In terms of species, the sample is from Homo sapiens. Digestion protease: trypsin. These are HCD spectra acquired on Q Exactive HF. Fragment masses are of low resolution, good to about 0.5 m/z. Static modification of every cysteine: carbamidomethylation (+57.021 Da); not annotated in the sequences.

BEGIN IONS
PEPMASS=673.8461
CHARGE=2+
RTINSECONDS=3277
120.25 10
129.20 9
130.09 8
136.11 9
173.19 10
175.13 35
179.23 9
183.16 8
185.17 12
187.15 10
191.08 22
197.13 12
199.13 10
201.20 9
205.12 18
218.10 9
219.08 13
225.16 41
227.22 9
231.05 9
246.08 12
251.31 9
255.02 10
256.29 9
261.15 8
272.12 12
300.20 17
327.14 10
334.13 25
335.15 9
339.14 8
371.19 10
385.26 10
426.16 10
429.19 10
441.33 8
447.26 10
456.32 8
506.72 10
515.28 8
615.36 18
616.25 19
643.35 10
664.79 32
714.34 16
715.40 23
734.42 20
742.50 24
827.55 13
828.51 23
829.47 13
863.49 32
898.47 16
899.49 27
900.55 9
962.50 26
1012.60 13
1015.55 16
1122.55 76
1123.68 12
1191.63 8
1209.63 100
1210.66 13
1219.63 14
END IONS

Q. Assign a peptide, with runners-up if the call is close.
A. HSCVESLFLVR
Confidence: confident, 99%

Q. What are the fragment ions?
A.
- y_1+, 175.13
- a_2+, 197.13
- b_2+, 225.16
- b_3+, 385.26
- precursor-H2O++, 664.79
- y_6+, 734.42
- y_7+, 863.49
- y_8+, 962.50
- y_9+, 1122.55
- y_9+ isotope, 1123.68
- y_10-H2O+, 1191.63
- y_10+, 1209.63
- y_10+ isotope, 1210.66

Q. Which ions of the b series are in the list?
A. b2 and b3.

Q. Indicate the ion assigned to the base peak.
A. The peak at m/z 1209.63 is assigned to y_10+, which represents the last 10 residues (SCVESLFLVR), charge 1+.